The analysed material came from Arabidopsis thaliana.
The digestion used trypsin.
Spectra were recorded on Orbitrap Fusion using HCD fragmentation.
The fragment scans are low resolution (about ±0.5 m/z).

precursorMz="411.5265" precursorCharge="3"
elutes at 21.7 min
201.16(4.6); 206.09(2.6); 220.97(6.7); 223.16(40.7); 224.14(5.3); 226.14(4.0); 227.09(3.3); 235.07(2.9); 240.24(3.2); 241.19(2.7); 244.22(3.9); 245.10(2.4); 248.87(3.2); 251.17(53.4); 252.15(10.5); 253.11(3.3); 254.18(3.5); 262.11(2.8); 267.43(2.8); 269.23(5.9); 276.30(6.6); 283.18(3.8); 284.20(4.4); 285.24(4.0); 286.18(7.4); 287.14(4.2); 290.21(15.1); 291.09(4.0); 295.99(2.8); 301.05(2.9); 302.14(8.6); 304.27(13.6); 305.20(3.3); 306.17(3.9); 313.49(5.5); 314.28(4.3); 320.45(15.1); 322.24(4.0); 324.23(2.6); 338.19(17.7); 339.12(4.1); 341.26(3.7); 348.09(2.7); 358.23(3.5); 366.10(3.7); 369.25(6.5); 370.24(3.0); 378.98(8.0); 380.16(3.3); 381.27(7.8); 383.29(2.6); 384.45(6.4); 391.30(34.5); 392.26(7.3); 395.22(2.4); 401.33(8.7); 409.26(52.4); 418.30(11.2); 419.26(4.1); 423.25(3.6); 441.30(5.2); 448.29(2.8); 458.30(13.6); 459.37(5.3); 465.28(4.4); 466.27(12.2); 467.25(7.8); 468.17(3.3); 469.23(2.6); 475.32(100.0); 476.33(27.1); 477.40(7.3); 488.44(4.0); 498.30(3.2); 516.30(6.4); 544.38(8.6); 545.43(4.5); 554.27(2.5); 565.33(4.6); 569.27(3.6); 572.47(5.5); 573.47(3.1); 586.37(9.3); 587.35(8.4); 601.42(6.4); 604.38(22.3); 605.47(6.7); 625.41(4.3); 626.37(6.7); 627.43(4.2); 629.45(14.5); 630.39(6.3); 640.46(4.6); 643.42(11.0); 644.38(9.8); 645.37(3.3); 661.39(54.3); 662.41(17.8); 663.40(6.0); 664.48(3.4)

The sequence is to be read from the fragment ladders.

Taking the precursor at m/z 411.5265 with its charge of 3+, we get a neutral mass of 1231.558 Da.

y series, C-terminal residue first, counted from water plus a proton (19.018):
y2 304.27: +285.25 = perhaps E + R, or V + W (order unknown)
y3 418.30: +114.03 = N
y4 475.32: +57.02 = G
y5 604.38: +129.06 = E
y6 661.39: +57.01 = G
From the last y ion to the whole peptide (MH+): 571.17 = an unread stretch

b series | from N-terminus | start H+ (1.007):
b2 251.17: +250.16 = perhaps C + F, or C + M(+15.99), or H + L/I, or S + Y (order unknown)
b3 338.19: +87.02 = S
b4 409.26: +71.07 = A
b6 629.45: +220.19 = perhaps G + Y (order unknown)

Between the cleavages of b 409.26 and y 661.39, by the precursor mass: 162.92 = Y

These singly charged ions give only part of the sequence: <250.16>SAYGEGN<285.25>.

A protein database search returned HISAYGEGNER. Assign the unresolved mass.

250.16 Da is HI, whose residues add up to 250.143.
285.25 Da is ER, whose residues add up to 285.144.
Calculated mass 1231.558 Da; observed 1231.558 Da.

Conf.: 0.99
Peak annotations: 304.27 y(2) +ER; 418.30 y(3) +N; 475.32 y(4) +G; 604.38 y(5) +E; 661.39 y(6) +G; 251.17 b(2) +HI; 338.19 b(3) +S; 409.26 b(4) +A; 629.45 b(6) +YG; 458.30 y(4)-NH3; 586.37 y(5)-H2O; 391.30 b(4)-H2O; 223.16 a(2); 392.26 b(4)-H2O+i; 419.26 y(3)+i; 459.37 y(4)-NH3+i; 476.33 y(4)+i; 605.47 y(5)+i; 630.39 b(6)+i; 662.41 y(6)+i